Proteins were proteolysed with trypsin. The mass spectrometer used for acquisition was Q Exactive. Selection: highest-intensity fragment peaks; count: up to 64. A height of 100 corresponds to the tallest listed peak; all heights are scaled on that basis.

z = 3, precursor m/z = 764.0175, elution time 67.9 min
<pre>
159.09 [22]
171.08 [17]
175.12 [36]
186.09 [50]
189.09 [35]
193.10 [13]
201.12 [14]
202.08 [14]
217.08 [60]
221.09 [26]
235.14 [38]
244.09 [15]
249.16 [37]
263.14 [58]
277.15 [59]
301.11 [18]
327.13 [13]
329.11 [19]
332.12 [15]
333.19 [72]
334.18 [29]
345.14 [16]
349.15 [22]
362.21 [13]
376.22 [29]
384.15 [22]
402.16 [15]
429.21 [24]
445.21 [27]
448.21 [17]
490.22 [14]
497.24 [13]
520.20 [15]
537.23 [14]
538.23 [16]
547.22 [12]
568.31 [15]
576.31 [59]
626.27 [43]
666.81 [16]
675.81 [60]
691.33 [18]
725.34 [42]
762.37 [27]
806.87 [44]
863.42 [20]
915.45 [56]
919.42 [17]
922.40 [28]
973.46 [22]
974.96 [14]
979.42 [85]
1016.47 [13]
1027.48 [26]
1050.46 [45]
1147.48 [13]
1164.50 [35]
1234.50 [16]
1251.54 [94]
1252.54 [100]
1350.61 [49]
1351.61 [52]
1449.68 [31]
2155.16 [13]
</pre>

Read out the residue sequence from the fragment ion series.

The precursor ion (m/z 764.0175, charge 3+) has a neutral mass of 2289.031 Da.

Series: y; read from: C-terminus; start: water plus a proton (19.018):
y1 175.12: +156.10 = R
y3 333.19: +158.07 = possibly A + S, or G + T
y4 448.21: +115.02 = D
y5 576.31: +128.10 = K
y6 691.33: +115.02 = D
y7 762.37: +71.04 = A
y8 922.40: +160.03 = C(+57.02)
y9 979.42: +57.02 = G
y10 1050.46: +71.04 = A
y11 1164.50: +114.04 = N
y12 1251.54: +87.04 = S
y13 1350.61: +99.07 = V
y14 1449.68: +99.07 = V
Spacing between the final y ion and MH+: 840.36 = an unresolved gap

Take a proton (1.007) as the start and read the b series from the N-terminus:
b2 217.08: +216.07 = possibly D + T, or E + S
b3 345.14: +128.06 = Q
b4 402.16: +57.02 = G

b 402.16 plus y 1449.68 differs from the neutral mass plus two protons by 439.21 = an unresolved gap

Partial sequence: <216.07>QG<439.21>VVSNAGC[+57.0215]ADKD<158.07>R.

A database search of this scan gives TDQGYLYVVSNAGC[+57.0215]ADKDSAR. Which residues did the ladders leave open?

216.07: TD, 216.075 by calculation
439.21: YLY, 439.211 by calculation
158.07: SA, 158.069 by calculation
The peptide's calculated mass is 2289.033 Da.

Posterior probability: 99%
Labelled peaks: {"175.12": "y1", "333.19": "y3", "448.21": "y4", "576.31": "y5", "691.33": "y6", "762.37": "y7", "922.40": "y8", "979.42": "y9", "490.22": "y9^2", "1050.46": "y10", "1164.50": "y11", "1251.54": "y12", "626.27": "y12^2", "1350.61": "y13", "675.81": "y13^2", "1449.68": "y14", "725.34": "y14^2", "806.87": "y15^2", "863.42": "y16^2", "973.46": "y18^2", "217.08": "b2", "345.14": "b3", "402.16": "b4", "1147.48": "y11-NH3", "1234.50": "y12-NH3", "666.81": "y13-H2O^2", "327.13": "b3-H2O", "384.15": "b4-H2O", "547.22": "b5-H2O", "1351.61": "b13-NH3", "189.09": "a2", "186.09": "int(QG)", "193.10": "int(GY-CO)", "202.08": "int(SN)", "221.09": "int(GY)", "235.14": "int(YV-CO)", "244.09": "int(DQ)", "249.16": "int(YL-CO)", "263.14": "int(YV)", "277.15": "int(YL)", "301.11": "int(DQG)", "334.18": "int(GYL)", "349.15": "int(QGY)", "362.21": "int(YVV)", "376.22": "int(LYV)", "497.24": "int(GYLY)", "1252.54": "y12 13C"}